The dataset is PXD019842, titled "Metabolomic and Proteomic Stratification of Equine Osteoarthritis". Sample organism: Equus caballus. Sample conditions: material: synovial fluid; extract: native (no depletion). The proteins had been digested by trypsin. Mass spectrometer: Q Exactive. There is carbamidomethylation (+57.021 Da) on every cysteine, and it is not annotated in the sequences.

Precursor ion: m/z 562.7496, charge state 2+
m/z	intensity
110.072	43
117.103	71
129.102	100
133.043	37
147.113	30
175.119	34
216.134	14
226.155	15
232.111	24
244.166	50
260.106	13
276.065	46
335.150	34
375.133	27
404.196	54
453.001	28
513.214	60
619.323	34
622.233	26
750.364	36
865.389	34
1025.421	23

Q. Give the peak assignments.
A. y1 +K (147.113) | y2 +P (244.166) | y3 +C (404.196) | y5 +SK (619.323) | y6 +M (750.364) | y7 +D (865.389) | y8 +C (1025.421) | y8(2+) (513.214) | b2 +VC (260.106) | b3 +D (375.133) | y1-H2O (129.102) | y2-H2O (226.155) | a2 (232.111) | int SK (216.134) | int CD (276.065) | immonium C(cam) (133.043)

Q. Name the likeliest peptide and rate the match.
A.
#1 VCDMSKCPK | 99%